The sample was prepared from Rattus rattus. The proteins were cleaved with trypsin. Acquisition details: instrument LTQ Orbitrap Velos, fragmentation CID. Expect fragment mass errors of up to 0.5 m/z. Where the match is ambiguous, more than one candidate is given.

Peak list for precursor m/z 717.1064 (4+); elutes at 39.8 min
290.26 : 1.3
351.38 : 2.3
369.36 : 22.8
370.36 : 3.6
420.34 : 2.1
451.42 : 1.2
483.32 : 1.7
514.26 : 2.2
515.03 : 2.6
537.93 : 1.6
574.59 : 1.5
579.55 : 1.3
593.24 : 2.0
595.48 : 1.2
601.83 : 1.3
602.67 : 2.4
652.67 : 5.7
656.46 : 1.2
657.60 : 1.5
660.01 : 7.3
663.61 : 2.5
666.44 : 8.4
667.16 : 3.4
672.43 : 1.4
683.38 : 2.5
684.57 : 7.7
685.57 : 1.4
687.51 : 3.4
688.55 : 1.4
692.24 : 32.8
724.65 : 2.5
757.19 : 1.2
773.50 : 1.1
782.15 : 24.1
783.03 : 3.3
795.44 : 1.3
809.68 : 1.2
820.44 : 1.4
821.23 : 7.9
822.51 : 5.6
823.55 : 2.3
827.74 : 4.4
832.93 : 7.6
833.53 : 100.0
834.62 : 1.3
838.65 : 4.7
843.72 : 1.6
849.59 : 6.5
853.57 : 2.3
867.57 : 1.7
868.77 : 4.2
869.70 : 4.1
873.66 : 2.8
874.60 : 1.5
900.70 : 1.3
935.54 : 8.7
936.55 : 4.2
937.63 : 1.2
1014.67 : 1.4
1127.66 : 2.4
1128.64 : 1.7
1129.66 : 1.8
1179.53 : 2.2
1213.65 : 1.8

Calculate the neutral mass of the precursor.
2864.396 Da, which is the difference m/z − 1.00728 multiplied by 4.

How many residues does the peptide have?
Number of residues: 21.

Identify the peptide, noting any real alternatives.
1. [+304.2054]-ERYPSHEDEDLPPRNEIDPPR	almost certain

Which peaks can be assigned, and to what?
[(369.36, "y3"), (370.36, "y3+i"), (652.67, "y11^2"), (660.01, "b8^2"), (782.15, "b10^2"), (833.53, "b4-NH3 or b18^3"), (838.65, "b11^2"), (935.54, "b13^2")]